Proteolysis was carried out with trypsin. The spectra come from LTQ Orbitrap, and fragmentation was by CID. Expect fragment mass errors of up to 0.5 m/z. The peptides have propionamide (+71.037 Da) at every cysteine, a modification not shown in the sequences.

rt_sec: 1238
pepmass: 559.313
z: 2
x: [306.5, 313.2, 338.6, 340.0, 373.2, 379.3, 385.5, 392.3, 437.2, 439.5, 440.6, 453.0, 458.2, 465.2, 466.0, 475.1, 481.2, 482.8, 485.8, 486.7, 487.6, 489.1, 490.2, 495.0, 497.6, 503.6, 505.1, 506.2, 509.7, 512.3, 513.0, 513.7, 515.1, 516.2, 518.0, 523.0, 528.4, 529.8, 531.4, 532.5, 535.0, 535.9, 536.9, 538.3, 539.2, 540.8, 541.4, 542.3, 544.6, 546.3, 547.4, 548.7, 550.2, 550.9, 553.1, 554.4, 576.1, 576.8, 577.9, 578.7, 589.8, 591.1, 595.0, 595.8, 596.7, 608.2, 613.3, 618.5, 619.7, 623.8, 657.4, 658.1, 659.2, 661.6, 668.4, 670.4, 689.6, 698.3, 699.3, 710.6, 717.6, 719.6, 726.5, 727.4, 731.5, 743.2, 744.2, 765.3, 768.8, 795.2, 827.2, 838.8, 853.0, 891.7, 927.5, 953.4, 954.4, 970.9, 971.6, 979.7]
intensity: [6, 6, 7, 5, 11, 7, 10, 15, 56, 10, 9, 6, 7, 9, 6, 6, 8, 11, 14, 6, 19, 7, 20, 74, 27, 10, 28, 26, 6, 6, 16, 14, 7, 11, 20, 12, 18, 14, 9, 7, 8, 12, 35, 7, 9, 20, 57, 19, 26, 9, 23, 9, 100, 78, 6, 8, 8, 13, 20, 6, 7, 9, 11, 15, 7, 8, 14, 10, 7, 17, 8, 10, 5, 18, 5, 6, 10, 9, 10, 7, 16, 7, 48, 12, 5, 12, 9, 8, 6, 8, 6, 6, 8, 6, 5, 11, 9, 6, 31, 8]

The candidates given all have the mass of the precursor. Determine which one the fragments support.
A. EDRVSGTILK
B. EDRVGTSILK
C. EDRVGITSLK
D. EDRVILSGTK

Choice D (EDRVILSGTK). Matched b and y ions by option: 8 for A, 8 for B, 7 for C and 10 for D.

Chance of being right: 0.99
Identified fragments: 373.2 a3+; 392.3 y4+; 437.2 y8++; 495.0 y9++; 550.2 precursor-H2O++; 613.3 b5+; 618.5 y6+; 717.6 y7+; 726.5 b6+; 727.4 b6+ isotope; 971.6 b9+